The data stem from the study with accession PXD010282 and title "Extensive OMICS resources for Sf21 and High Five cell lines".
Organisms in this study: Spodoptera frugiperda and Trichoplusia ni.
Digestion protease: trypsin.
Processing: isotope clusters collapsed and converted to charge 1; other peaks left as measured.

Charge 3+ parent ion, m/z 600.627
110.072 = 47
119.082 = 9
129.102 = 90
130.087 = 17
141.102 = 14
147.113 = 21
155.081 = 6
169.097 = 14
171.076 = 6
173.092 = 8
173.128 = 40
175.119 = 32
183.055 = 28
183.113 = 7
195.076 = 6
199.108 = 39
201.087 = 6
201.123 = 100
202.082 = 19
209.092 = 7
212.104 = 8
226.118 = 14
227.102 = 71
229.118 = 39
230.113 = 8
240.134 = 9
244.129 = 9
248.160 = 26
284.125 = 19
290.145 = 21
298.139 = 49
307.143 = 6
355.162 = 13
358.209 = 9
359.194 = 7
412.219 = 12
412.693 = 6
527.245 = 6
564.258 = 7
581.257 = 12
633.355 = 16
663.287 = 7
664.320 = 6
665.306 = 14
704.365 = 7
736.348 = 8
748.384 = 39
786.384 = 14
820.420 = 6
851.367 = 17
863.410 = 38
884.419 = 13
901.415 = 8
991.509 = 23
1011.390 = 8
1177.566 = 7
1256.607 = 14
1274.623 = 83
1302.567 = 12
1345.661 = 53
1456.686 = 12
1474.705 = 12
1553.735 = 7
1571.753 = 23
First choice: VEPEAPADKN[Deamidated]DKQETK
How sure: 99%
Molecular formula: C75H122N20O31 | Calculated monoisotopic mass: 1798.8585 Da | Bonds covered: 11 of 15 | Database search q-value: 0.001 | Precursor neutral mass: 1798.859 Da | Stretches of unproven order: V1-E2, A7-D8, K12-E14
Ion assignments:
110.072 = 47 "?"
119.082 = 9 "?"
129.102 = 90 "y1-H2O"
130.087 = 17 "y1-NH3"
141.102 = 14 "AP-CO internal"
147.113 = 21 "y1"
155.081 = 6 "?"
169.097 = 14 "AP internal"
171.076 = 6 "?"
173.092 = 8 "EA-CO internal"
173.128 = 40 "?"
175.119 = 32 "?"
183.055 = 28 "?"
183.113 = 7 "?"
195.076 = 6 "?"
199.108 = 39 "EP-CO internal"
201.087 = 6 "EA internal"
201.123 = 100 "a2"
202.082 = 19 "?"
209.092 = 7 "EP-H2O internal"
212.104 = 8 "?"
226.118 = 14 "?"
227.102 = 71 "EP internal"
229.118 = 39 "b2"
230.113 = 8 "?"
240.134 = 9 "APA internal"
244.129 = 9 "y4-H2O^2+"
248.160 = 26 "y2"
284.125 = 19 "PAD internal"
290.145 = 21 "?"
298.139 = 49 "PEA internal"
307.143 = 6 "?"
355.162 = 13 "APAD internal"
358.209 = 9 "?"
359.194 = 7 "y3-H2O"
412.219 = 12 "PADK internal"
412.693 = 6 "?"
527.245 = 6 "PADKN[Deamidated] internal"
564.258 = 7 "?"
581.257 = 12 "PEAPAD internal"
633.355 = 16 "y5"
663.287 = 7 "?"
664.320 = 6 "?"
665.306 = 14 "?"
704.365 = 7 "?"
736.348 = 8 "?"
748.384 = 39 "y6"
786.384 = 14 "y14^2+"
820.420 = 6 "?"
851.367 = 17 "?"
863.410 = 38 "y7"
884.419 = 13 "?"
901.415 = 8 "?"
991.509 = 23 "y8"
1011.390 = 8 "?"
1177.566 = 7 "y10"
1256.607 = 14 "y11-H2O"
1274.623 = 83 "y11"
1302.567 = 12 "?"
1345.661 = 53 "y12"
1456.686 = 12 "y13-H2O"
1474.705 = 12 "y13"
1553.735 = 7 "y14-H2O"
1571.753 = 23 "y14"